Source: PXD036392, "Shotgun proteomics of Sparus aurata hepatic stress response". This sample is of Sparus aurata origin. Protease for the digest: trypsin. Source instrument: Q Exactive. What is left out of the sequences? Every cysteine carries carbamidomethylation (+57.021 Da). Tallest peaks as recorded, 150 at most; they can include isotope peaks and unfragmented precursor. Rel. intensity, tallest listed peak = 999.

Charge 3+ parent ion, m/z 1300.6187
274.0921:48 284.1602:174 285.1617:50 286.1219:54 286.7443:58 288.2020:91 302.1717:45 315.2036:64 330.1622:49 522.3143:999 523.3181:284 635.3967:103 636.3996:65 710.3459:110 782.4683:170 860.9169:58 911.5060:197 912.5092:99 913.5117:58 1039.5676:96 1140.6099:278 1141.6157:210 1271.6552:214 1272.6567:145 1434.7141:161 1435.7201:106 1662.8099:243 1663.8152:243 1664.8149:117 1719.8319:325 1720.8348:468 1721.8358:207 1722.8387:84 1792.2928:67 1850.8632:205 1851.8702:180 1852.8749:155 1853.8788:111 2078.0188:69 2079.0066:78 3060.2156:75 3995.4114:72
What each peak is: b3-H2O (284.1602), b3-H2O M+1 (285.1617), int(MGP) (286.1219), y2 (288.2020), b3 (302.1717), y4 (522.3143), y4 M+1 (523.3181), y5 (635.3967), y5 M+1 (636.3996), y6 (782.4683), y7 (911.5060), y7 M+1 (912.5092), y7 M+2 (913.5117), y8 (1039.5676), y9 (1140.6099), y9 M+1 (1141.6157), y10 (1271.6552), y10 M+1 (1272.6567), y11 (1434.7141), y11 M+1 (1435.7201), y13 (1662.8099), y13 M+1 (1663.8152), y13 M+2 (1664.8149), y14 (1719.8319), y14 M+1 (1720.8348), y14 M+2 (1721.8358), y14 M+3 (1722.8387), y15 (1850.8632), y15 M+1 (1851.8702), y15 M+2 (1852.8749), y15 M+3 (1853.8788), y17 (2078.0188), y17 M+1 (2079.0066)
Interpretation: STLQNTTTEGMQTTLNTNLMGPMYMTQEFLPHLR
Estimated probability: 90%
Mods: none
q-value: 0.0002
Order not shown by the fragments: S1-L3, Q4-T17, N18-L19, P22-M23, P31-H32, L33-R34